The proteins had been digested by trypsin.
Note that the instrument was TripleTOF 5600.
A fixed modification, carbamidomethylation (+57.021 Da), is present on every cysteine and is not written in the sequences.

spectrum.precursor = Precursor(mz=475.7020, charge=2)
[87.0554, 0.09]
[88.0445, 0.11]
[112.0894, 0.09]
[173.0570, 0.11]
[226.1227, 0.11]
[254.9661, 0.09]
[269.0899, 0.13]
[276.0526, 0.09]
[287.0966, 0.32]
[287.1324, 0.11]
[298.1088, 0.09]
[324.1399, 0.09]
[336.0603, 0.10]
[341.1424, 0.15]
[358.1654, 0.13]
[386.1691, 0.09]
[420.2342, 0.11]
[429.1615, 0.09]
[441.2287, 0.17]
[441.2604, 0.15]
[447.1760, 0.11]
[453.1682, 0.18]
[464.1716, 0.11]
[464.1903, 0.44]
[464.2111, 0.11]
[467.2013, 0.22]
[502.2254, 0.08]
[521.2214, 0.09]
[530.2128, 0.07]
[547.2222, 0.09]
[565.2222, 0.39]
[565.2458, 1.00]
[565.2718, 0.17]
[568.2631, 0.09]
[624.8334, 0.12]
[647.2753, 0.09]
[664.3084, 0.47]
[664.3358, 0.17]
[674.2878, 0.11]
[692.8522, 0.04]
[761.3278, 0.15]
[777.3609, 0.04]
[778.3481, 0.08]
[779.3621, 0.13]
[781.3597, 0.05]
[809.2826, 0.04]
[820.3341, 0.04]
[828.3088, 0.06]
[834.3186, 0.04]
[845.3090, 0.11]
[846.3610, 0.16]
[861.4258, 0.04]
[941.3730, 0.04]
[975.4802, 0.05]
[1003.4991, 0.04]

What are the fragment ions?
m/z 464.1903: y3 +CER
m/z 565.2458: y4 +T
m/z 664.3084: y5 +V
m/z 778.3481: y6 +N
m/z 173.0570: b2 +DG
m/z 287.0966: b3 +N
m/z 386.1691: b4 +V
m/z 287.1324: y2-NH3
m/z 547.2222: y4-H2O
m/z 647.2753: y5-NH3
m/z 324.1399: y5-NH3++
m/z 761.3278: y6-NH3
m/z 269.0899: b3-H2O
m/z 87.0554: immonium N

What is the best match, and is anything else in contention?
- DGNVTCER, probability 0.98

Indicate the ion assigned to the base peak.
m/z 565.2458: y4, the last 4 residues (TCER), charge 1+.